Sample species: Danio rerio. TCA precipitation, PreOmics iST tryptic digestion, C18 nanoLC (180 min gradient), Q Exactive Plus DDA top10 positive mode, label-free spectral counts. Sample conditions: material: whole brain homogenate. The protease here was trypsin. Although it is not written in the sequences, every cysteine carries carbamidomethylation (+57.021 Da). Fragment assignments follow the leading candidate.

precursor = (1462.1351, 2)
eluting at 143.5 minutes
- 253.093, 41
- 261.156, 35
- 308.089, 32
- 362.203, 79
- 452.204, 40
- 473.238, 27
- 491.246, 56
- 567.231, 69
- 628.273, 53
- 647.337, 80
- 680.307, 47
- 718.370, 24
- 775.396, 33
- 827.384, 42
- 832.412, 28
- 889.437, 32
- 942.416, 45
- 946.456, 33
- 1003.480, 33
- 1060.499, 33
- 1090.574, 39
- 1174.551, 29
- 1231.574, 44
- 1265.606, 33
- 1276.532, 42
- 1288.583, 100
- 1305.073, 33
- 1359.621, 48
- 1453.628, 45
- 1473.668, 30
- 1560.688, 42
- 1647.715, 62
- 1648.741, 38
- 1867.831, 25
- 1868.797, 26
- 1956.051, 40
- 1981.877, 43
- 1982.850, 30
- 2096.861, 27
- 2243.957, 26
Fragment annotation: 261.16 y3 +GGK, 362.20 y4 +T, 491.25 y5 +E, 647.34 y7 +GV, 718.37 y8 +A, 775.40 y9 +G, 832.41 y10 +G, 889.44 y11 +G, 946.46 y12 +G, 1003.48 y13 +G, 1060.50 y14 +G, 1174.55 y16 +GG, 1231.57 y17 +G, 1288.58 y18 +G, 1359.62 y19 +A, 1473.67 y20 +N, 1560.69 y21 +S, 1647.72 y22 +S, 1867.83 y24 +GY, 1981.88 y25 +N, 2096.86 y26 +D, 2243.96 y27 +F, 1305.07 y30(2+) +HDL, 452.20 b3 +WQH, 567.23 b4 +D, 680.31 b5 +L, 827.38 b6 +F, 942.42 b7 +D, 1276.53 b10 +NGY, 473.24 y5-H2O, 1453.63 parent-NH3(2+), 253.09 internal HD
Best candidate: WQHDLFDNGYSSNAGGGGGGGGGGAGVETGGK
How sure: 0.99
PTMs: none; Elemental formula: C122H175N39O46; Calculated mass: 2922.2553 Da; Precursor error: +0.1 ppm; Cleavages seen: 25 of 31; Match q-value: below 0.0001; Source protein: THO complex subunit 4 (alyref, A7MBY2); Residues: 95-126; Species: Danio rerio; Neutral mass: 2922.256 Da